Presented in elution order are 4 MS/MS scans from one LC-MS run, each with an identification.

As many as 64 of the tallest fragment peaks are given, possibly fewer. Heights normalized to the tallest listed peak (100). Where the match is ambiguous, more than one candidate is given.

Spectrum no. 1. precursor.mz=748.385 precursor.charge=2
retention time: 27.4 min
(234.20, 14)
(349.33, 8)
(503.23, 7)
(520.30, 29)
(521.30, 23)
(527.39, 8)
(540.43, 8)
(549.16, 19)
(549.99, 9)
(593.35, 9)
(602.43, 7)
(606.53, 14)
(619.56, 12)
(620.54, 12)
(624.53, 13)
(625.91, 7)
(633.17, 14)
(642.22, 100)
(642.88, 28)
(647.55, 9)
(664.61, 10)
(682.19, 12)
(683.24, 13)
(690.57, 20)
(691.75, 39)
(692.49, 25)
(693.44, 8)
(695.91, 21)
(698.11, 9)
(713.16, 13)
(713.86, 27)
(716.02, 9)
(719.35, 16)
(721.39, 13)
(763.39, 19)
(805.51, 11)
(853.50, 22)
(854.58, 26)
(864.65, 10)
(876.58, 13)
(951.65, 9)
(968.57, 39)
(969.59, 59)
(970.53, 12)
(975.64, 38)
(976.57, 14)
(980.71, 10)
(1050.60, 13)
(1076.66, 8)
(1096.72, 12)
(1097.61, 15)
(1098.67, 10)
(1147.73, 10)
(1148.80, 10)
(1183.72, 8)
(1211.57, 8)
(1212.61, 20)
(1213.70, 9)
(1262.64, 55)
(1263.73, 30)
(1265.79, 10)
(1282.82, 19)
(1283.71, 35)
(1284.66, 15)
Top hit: IVADKDYAVTAN[+0.9840]SK
Probability: 0.99
Share of listed intensity explained: 51%
Peak labels: 642.22 (y12++ or b6); 969.59 (y9); 1262.64 (b12); 691.75 (y13++); 975.64 (b9); 1283.71 (y12); 1263.73 (b12 isotope); 854.58 (y8); 521.30 (y5); 1212.61 (y11); 1097.61 (y10); 1284.66 (y12 isotope); 234.20 (y2); 976.57 (b9 isotope); 876.58 (b8); 970.53 (y9 isotope); 805.51 (b7); 1147.73 (b11); 1098.67 (y10 isotope); 1213.70 (y11 isotope); 1076.66 (b10); 527.39 (b5); 349.33 (y3); 503.23 (y5-H2O); 602.43 (y6-H2O)

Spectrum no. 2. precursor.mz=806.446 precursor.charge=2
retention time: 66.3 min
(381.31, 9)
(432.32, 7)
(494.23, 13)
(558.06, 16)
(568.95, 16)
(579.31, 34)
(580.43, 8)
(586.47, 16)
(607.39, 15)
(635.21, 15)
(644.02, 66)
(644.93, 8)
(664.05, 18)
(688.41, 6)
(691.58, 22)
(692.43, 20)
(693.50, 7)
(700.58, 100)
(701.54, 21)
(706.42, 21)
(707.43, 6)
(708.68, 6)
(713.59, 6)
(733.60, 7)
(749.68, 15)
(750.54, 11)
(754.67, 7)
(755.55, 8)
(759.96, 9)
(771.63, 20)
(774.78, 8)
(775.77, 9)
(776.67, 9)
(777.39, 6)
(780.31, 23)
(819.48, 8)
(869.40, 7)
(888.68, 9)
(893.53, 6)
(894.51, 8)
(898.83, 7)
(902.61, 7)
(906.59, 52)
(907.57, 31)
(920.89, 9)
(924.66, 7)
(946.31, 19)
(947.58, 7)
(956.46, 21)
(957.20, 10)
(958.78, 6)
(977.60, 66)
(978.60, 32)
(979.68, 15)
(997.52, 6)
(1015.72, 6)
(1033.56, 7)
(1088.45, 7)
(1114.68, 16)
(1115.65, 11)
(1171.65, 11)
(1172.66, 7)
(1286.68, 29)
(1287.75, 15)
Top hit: LVIN[+0.9840]GHAITIFQER
Probability: 0.95
Share of listed intensity explained: 62%
Peak labels: 700.58 (y12++); 644.02 (y11++); 977.60 (y8); 906.59 (y7); 579.31 (y4); 978.60 (y8 isotope); 907.57 (y7 isotope); 1286.68 (y11); 691.58 (y12-H2O++); 706.42 (b7); 692.43 (y5); 558.06 (y9++); 586.47 (y10++); 1114.68 (y9); 1287.75 (y11 isotope); 607.39 (a6); 1171.65 (y10); 1115.65 (y9 isotope); 819.48 (b8); 580.43 (y4 isotope); 693.50 (y5 isotope); 902.61 (b9-H2O); 432.32 (y3); 1172.66 (y10 isotope); 1033.56 (b10); 688.41 (b7-H2O); 707.43 (b7 isotope); 1015.72 (b10-H2O)

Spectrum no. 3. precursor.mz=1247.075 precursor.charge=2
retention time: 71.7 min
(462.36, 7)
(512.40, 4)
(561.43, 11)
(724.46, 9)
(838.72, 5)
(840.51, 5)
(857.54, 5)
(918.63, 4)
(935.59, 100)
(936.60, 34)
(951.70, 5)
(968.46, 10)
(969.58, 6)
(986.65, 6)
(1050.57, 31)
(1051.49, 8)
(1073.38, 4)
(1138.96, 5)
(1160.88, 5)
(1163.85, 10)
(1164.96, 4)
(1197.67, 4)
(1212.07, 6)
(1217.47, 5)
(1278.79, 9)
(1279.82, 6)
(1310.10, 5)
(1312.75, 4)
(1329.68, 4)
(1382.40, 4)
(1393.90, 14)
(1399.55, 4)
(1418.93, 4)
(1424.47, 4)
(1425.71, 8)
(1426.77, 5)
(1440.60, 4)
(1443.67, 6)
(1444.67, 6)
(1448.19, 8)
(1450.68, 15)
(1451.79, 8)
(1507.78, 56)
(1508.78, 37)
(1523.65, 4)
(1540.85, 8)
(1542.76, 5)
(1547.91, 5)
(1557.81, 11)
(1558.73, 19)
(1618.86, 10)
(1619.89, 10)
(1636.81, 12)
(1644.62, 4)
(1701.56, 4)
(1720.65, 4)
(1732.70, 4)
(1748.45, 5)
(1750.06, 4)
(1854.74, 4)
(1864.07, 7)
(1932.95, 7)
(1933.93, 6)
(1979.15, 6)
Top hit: TDLNADNLQ[+0.9840]GGDDLDPNYVLSSR
Probability: 0.98
Share of listed intensity explained: 79%
Peak labels: 935.59 (y8); 1507.78 (y14); 1508.78 (y14 isotope); 936.60 (y8 isotope); 1050.57 (y9); 1558.73 (b15); 1450.68 (y13); 1393.90 (y12); 1636.81 (y15); 561.43 (y5); 1618.86 (y15-H2O); 1163.85 (y10); 968.46 (b9-H2O); 1619.89 (y15-H2O isotope); 1278.79 (y11); 724.46 (y6); 1425.71 (b14-H2O); 1051.49 (y9 isotope); 1451.79 (y13 isotope); 1540.85 (b15-H2O); 1864.07 (y17); 1932.95 (b18); 462.36 (y4); 986.65 (b9); 1444.67 (b14 isotope); 1279.82 (y11 isotope); 1933.93 (b18 isotope); 1443.67 (b14); 840.51 (b8-NH3); 857.54 (b8); 838.72 (y7); 1164.96 (y10 isotope); 1197.67 (b12-H2O); 918.63 (y8-NH3); 1750.06 (y16); 1312.75 (b13-H2O)

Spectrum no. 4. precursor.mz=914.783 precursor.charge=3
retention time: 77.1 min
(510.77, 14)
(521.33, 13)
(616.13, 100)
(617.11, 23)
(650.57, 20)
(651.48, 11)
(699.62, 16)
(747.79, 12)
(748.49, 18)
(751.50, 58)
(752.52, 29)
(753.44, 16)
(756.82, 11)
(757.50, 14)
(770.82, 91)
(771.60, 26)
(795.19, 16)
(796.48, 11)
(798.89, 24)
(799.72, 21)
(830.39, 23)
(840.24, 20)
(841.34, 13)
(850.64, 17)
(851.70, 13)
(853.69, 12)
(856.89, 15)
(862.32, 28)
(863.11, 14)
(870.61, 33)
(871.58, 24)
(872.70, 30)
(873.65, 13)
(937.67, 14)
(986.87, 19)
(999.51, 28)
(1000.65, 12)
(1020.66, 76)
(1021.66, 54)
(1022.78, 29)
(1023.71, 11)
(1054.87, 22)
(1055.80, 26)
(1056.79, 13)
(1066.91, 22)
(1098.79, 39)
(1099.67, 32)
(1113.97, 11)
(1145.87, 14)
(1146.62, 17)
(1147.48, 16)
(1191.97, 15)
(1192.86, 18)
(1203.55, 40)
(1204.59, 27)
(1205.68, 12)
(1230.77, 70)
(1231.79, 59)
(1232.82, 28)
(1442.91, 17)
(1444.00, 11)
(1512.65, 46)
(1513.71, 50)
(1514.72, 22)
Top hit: SSWWSHVEM[+15.9949]GPPDPILGVTEAFKR
Probability: 0.99
Share of listed intensity explained: 63%
Peak labels: 616.13 (y11++); 770.82 (y14++); 1020.66 (y9); 1230.77 (y11); 1231.79 (y11 isotope); 751.50 (y6); 1021.66 (y9 isotope); 1513.71 (b13 isotope); 1512.65 (b13); 1203.55 (b10); 1098.79 (y20++); 872.70 (y16++); 752.52 (y6 isotope); 999.51 (b8); 1204.59 (b10 isotope); 798.89 (y15++); 650.57 (y5); 986.87 (y18++); 1146.62 (b9); 850.64 (y7); 1442.91 (y13); 699.62 (b12++); 1147.48 (b9 isotope); 1191.97 (y21++); 856.89 (y22+++ or b23+++); 521.33 (y4); 1000.65 (b8 isotope); 651.48 (y5 isotope); 756.82 (b13++); 1444.00 (y13 isotope); 796.48 (b14-H2O++)

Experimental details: The sample was prepared from Gallus gallus. Peptides were produced with trypsin as the protease. Instrument for these spectra: LTQ Orbitrap Velos. Fragment m/z values are accurate only to about 0.5.